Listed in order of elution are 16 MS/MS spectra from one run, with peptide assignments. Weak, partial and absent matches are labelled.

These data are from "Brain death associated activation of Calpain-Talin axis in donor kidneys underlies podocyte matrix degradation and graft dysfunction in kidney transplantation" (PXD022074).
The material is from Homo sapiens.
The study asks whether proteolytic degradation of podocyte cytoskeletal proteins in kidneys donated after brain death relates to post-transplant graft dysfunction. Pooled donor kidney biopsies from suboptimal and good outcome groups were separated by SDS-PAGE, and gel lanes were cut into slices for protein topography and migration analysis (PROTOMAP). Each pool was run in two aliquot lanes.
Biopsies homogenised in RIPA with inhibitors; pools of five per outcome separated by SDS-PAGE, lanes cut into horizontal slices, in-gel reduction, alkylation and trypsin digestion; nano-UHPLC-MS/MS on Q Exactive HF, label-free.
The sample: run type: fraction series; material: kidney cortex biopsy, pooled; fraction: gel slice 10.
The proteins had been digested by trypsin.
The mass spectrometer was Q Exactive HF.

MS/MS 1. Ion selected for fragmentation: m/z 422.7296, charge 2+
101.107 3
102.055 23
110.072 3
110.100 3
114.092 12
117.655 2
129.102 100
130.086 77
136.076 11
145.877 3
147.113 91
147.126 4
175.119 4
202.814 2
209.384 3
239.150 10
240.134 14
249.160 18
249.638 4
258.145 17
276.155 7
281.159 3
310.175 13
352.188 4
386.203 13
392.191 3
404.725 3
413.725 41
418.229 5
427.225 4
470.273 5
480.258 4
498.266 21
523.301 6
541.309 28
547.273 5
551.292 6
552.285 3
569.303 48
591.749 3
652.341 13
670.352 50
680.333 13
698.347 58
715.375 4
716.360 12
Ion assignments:
| m/z | ion |
|---|---|
| 147.113 | y1 |
| 276.155 | y2 |
| 418.229 | y4 |
| 547.273 | y5 |
| 352.188 | y6++ |
| 427.225 | b3 |
| 498.266 | b4 |
| 249.638 | b4++ |
| 569.303 | b5 |
| 698.347 | b6 |
| 129.102 | y1-H2O |
| 130.086 | y1-NH3 |
| 258.145 | y2-H2O |
| 281.159 | b2-NH3 |
| 480.258 | b4-H2O |
| 551.292 | b5-H2O |
| 680.333 | b6-H2O |
| 114.092 | a1 |
| 470.273 | a4 |
| 541.309 | a5 |
| 670.352 | a6 |
| 413.725 | precursor-H2O++ |
| 101.107 | imm K |
| 102.055 | imm E |
Best match: [+42.0106]-VREAAEK (high)
Bonds covered: 6 of 6
Protein's organism: Homo sapiens

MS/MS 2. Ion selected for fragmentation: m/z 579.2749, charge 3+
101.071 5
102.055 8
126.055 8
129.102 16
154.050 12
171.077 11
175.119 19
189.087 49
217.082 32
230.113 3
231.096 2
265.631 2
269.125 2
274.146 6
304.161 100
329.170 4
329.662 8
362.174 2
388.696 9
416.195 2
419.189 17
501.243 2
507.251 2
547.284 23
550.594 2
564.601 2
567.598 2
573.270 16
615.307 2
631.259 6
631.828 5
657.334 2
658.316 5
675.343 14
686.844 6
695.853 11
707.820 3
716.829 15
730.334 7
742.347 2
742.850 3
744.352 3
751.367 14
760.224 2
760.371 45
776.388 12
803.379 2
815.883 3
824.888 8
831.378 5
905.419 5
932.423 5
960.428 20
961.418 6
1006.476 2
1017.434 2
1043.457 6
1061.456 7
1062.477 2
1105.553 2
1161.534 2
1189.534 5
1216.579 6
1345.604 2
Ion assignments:
| m/z | ion |
|---|---|
| 175.119 | y1 |
| 304.161 | y2 |
| 419.189 | y3 |
| 547.284 | y4 |
| 274.146 | y4++ |
| 675.343 | y5 |
| 776.388 | y6 |
| 388.696 | y6++ |
| 905.419 | y7 |
| 1006.476 | y8 |
| 1105.553 | y9 |
| 695.853 | y11++ |
| 760.371 | y12++ |
| 507.251 | y12+++ |
| 824.888 | y13++ |
| 217.082 | b2 |
| 631.259 | b5 |
| 730.334 | b6 |
| 831.378 | b7 |
| 416.195 | b7++ |
| 960.428 | b8 |
| 1189.534 | b10 |
| 716.829 | b12++ |
| 265.631 | y4-NH3++ |
| 657.334 | y5-H2O |
| 658.316 | y5-NH3 |
| 329.170 | y5-H2O++ |
| 329.662 | y5-NH3++ |
| 686.844 | y11-H2O++ |
| 751.367 | y12-H2O++ |
| 815.883 | y13-H2O++ |
| 1043.457 | b9-H2O |
| 707.820 | b12-H2O++ |
| 189.087 | a2 |
| 1161.534 | a10 |
| 573.270 | precursor-H2O+++ |
| 230.113 | int. TQ |
| 231.096 | int. TE |
| 101.071 | imm Q |
| 102.055 | imm E |
Best match: SEEERVTETQKN[+0.9840]ER (very high)
Bonds covered: 12 of 13
Protein's organism: Homo sapiens

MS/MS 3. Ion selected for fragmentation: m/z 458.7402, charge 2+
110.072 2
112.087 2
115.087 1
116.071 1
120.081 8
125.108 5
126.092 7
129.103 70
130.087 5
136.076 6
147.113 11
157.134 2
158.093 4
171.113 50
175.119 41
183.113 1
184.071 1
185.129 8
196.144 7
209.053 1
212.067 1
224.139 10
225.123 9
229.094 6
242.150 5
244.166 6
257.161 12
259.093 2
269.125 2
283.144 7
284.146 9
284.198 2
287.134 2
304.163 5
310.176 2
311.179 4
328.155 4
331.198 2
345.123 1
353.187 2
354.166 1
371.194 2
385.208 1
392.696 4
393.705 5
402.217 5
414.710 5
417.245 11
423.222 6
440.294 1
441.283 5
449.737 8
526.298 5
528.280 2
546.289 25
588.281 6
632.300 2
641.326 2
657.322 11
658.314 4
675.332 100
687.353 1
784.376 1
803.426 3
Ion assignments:
| m/z | ion |
|---|---|
| 175.119 | y1 |
| 304.163 | y2 |
| 417.245 | y3 |
| 546.289 | y4 |
| 675.332 | y5 |
| 803.426 | y6 |
| 402.217 | y6++ |
| 242.150 | b2 |
| 371.194 | b3 |
| 158.093 | y1-NH3 |
| 287.134 | y2-NH3 |
| 528.280 | y4-H2O |
| 657.322 | y5-H2O |
| 393.705 | y6-NH3++ |
| 224.139 | b2-H2O |
| 225.123 | b2-NH3 |
| 354.166 | b3-NH3 |
| 449.737 | precursor-H2O++ |
| 259.093 | int. EE |
| 112.087 | imm R-NH3 |
Best match: [+42.0106]-AKEELER (high)
Bonds covered: 6 of 6

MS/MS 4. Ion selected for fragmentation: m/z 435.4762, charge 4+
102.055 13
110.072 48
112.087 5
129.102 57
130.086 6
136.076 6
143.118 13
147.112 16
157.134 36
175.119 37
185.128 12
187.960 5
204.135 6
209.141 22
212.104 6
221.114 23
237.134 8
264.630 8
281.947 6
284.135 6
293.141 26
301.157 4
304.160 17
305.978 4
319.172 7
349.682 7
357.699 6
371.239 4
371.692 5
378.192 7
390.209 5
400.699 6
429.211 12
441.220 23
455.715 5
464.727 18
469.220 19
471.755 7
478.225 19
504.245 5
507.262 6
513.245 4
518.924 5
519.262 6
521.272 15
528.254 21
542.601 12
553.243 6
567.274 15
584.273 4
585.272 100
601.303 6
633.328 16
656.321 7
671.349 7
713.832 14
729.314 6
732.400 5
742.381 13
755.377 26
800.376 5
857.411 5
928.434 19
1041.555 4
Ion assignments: nothing assigned
Best match: no reliable match

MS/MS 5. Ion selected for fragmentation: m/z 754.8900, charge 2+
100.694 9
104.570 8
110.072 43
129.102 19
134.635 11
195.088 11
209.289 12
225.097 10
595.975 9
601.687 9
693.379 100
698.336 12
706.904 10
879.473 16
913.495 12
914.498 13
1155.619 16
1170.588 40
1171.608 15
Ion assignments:
| m/z | ion |
|---|---|
| 693.379 | y7 |
| 879.473 | y9 |
| 1170.588 | y12 |
| 698.336 | b7-H2O |
| 195.088 | int. HG |
| 225.097 | int. SH |
| 110.072 | imm H |
Best match: ISHGSFSVPGHVAGR with an M+1 precursor (low)

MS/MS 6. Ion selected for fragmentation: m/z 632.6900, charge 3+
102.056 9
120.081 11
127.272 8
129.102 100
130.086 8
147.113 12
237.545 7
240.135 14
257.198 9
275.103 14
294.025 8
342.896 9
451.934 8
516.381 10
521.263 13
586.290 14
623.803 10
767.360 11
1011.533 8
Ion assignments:
| m/z | ion |
|---|---|
| 147.113 | y1 |
| 1011.533 | y8 |
| 586.290 | y9++ |
| 129.102 | y1-H2O |
| 130.086 | y1-NH3 |
Best match: VALSLKIC[+57.0215]VRHC[+57.0215]NVVK (very low)

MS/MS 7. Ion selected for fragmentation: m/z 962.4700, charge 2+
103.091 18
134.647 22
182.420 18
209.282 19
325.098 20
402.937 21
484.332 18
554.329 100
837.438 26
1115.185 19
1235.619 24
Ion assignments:
| m/z | ion |
|---|---|
| 554.329 | y6 |
| 837.438 | y9 |
| 1235.619 | y13 |
Best match: QTAQQMPSVDPGEPPVGGK with an M+1 precursor (low)

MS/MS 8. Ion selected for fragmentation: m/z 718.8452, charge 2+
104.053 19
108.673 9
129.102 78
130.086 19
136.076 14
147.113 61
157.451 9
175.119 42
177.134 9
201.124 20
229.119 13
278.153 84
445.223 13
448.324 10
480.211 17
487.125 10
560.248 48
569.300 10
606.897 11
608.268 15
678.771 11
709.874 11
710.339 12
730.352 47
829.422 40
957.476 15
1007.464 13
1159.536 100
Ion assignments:
| m/z | ion |
|---|---|
| 147.113 | y1 |
| 278.153 | y2 |
| 480.211 | y4 |
| 608.268 | y5 |
| 445.223 | b3 |
| 560.248 | b4 |
| 730.352 | b6 |
| 829.422 | b7 |
| 957.476 | b8 |
| 1159.536 | b10 |
| 129.102 | y1-H2O |
| 130.086 | y1-NH3 |
| 710.339 | precursor-NH3++ |
| 104.053 | imm M |
Best match: [+26.0157]-RFDDAVVQSDMK (high)
Bonds covered: 7 of 11
Protein's organism: Homo sapiens

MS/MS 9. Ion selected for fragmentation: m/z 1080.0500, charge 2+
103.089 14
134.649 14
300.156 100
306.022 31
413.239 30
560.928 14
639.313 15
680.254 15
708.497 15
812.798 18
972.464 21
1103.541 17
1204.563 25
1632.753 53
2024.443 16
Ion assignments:
| m/z | ion |
|---|---|
| 972.464 | y8 |
| 1103.541 | y9 |
| 1204.563 | y10 |
| 1632.753 | y15 |
| 300.156 | b3 |
| 413.239 | b4 |
Best match: GEILIGGQSVTMGYYKNEAK with an M+1 precursor (high)
Bonds covered: 6 of 19
Protein's organism: Homo sapiens

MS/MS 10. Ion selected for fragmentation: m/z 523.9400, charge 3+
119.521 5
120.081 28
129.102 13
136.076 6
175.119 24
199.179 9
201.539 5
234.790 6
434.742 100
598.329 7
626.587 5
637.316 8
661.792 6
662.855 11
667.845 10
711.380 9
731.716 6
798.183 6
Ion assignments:
| m/z | ion |
|---|---|
| 175.119 | y1 |
| 434.742 | y6++ |
| 598.329 | y9++ |
| 662.855 | y10++ |
| 711.380 | y11++ |
| 637.316 | b6-CH4SO |
| 120.081 | imm F |
| 136.076 | imm Y |
Best match: M[+15.9949]PELVDFRQYVR with an M+1 precursor (high)
Bonds covered: 5 of 11
Protein's organism: Homo sapiens

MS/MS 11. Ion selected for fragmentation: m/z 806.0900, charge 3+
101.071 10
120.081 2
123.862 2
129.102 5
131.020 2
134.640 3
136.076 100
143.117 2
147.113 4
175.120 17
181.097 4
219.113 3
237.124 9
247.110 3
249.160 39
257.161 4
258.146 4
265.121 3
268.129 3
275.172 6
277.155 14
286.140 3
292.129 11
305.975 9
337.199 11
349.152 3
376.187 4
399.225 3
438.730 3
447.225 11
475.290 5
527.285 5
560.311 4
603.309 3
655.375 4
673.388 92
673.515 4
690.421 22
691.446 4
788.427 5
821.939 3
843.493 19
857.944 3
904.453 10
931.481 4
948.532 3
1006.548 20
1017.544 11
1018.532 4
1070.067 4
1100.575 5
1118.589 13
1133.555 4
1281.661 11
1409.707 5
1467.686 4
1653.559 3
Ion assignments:
| m/z | ion |
|---|---|
| 147.113 | y1 |
| 275.172 | y2 |
| 475.290 | y4 |
| 673.388 | y6 |
| 337.199 | y6++ |
| 843.493 | y8 |
| 1006.548 | y9 |
| 1070.067 | y18++ |
| 277.155 | b2 |
| 904.453 | b7 |
| 1017.544 | b8 |
| 1118.589 | b9 |
| 1281.661 | b10 |
| 1409.707 | b11 |
| 129.102 | y1-H2O |
| 257.161 | y2-H2O |
| 258.146 | y2-NH3 |
| 655.375 | y6-H2O |
| 1100.575 | b9-H2O |
| 249.160 | a2 |
| 237.124 | int. TY-CO |
| 247.110 | int. TY-H2O |
| 265.121 | int. TY |
| 268.129 | int. PTS-H2O |
| 286.140 | int. PTS |
| 292.129 | int. YQ |
| 349.152 | int. QYG |
| 399.225 | int. IPTS |
| 527.285 | int. PTSLQ |
| 101.071 | imm Q |
| 136.076 | imm Y |
Best match: YLEDNRILTYQYGIPTSLQK with an M+1 precursor (very high)
Bonds covered: 11 of 19
Protein's organism: Homo sapiens

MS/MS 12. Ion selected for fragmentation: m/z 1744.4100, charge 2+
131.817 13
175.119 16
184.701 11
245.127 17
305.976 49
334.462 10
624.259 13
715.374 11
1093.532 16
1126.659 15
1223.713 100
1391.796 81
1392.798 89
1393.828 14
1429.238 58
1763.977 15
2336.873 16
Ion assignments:
| m/z | ion |
|---|---|
| 175.119 | y1 |
| 1126.659 | y10 |
| 1223.713 | y11 |
| 1391.796 | y13 |
| 1763.977 | y16 |
| 1429.238 | y29++ |
| 245.127 | a3 |
| 1392.798 | y13 iso1 |
Best match: ASNPFLPGGGPATGPSVTN[+0.9840]PFQPAPPATLTLNQLR with an M+1 precursor (low); ASNPFLPGGGPATGPSVTNPFQPAPPATLTLNQLR with an M+2 precursor (very low)
Either deamidation, or the instrument picked a heavier isotope.

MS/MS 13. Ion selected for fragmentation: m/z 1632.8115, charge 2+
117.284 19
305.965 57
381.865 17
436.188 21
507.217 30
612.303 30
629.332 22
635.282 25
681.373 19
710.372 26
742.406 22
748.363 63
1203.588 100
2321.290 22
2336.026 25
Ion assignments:
| m/z | ion |
|---|---|
| 436.188 | y3 |
| 507.217 | y4 |
| 635.282 | y5 |
| 748.363 | y6 |
| 1203.588 | y11 |
| 629.332 | b7 |
| 742.406 | b8 |
| 612.303 | b7-NH3 |
Best match: ATAASNLIEVFVDGQSVMVEPGTTVLQAC[+57.0215]EK (low)

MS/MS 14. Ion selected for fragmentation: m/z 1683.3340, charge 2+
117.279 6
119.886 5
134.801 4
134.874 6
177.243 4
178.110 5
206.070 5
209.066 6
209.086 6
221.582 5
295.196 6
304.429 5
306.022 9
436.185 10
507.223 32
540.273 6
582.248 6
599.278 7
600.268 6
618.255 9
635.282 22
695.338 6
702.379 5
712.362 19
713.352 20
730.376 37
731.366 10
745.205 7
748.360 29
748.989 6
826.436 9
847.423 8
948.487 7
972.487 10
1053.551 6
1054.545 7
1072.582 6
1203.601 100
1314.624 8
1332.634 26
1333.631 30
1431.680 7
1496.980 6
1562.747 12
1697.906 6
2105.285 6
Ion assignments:
| m/z | ion |
|---|---|
| 436.185 | y3 |
| 507.223 | y4 |
| 635.282 | y5 |
| 748.360 | y6 |
| 847.423 | y7 |
| 948.487 | y8 |
| 1203.601 | y11 |
| 1332.634 | y12 |
| 1562.747 | y14 |
| 730.376 | b8 |
| 972.487 | b10 |
| 618.255 | y5-NH3 |
| 1314.624 | y12-H2O |
| 599.278 | b7-H2O |
| 600.268 | b7-NH3 |
| 712.362 | b8-H2O |
| 713.352 | b8-NH3 |
| 826.436 | b9-NH3 |
| 1053.551 | b11-H2O |
| 1054.545 | b11-NH3 |
| 702.379 | a8 |
| 1333.631 | y12 iso1 |
Best match: TATAASNLIEVFVDGQSVMVEPGTTVLQAC[+57.0215]EK (high)
Bonds covered: 11 of 31
Protein's organism: Homo sapiens

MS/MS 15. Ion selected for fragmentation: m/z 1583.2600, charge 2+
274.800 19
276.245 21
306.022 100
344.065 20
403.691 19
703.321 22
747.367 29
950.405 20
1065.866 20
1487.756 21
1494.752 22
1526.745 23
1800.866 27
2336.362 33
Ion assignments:
| m/z | ion |
|---|---|
| 747.367 | y7 |
| 1487.756 | y14 |
| 1800.866 | y17 |
| 950.405 | b9 |
Best match: MGMEAVM[+15.9949]ALLEATPDTPAC[+57.0215]VVTLSGNQSVR with an M+1 precursor (very low); MGM[+15.9949]EAVMALLEATPDTPAC[+57.0215]VVTLSGNQSVR with an M+1 precursor (very low); M[+15.9949]GMEAVMALLEATPDTPAC[+57.0215]VVTLSGNQSVR with an M+1 precursor (very low)
Too few site-determining ions to place the modification firmly.

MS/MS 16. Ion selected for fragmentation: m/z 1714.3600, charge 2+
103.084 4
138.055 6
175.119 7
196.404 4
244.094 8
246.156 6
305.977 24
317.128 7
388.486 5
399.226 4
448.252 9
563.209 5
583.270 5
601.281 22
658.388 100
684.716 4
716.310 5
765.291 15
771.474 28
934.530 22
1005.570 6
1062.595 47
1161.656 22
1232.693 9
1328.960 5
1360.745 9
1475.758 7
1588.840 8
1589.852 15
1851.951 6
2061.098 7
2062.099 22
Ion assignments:
| m/z | ion |
|---|---|
| 175.119 | y1 |
| 246.156 | y2 |
| 448.252 | y4 |
| 658.388 | y6 |
| 771.474 | y7 |
| 934.530 | y8 |
| 1005.570 | y9 |
| 1062.595 | y10 |
| 1161.656 | y11 |
| 1232.693 | y12 |
| 1360.745 | y13 |
| 1475.758 | y14 |
| 1588.840 | y15 |
| 2061.098 | y19 |
| 317.128 | b3 |
| 765.291 | b7 |
| 244.094 | int. NE |
| 601.281 | int. PSTLSD |
| 1589.852 | y15 iso1 |
| 2062.099 | y19 iso1 |
Best match: MANEGFDPSTLSDPLYVLDQAVGAYLPLTTAR with an M+2 precursor (high); MANEGFDPSTLSDPLYVLDQ[+0.9840]AVGAYLPLTTAR with an M+1 precursor (very low)
Either deamidation, or the instrument picked a heavier isotope.
Bonds covered: 16 of 31
Protein's organism: Homo sapiens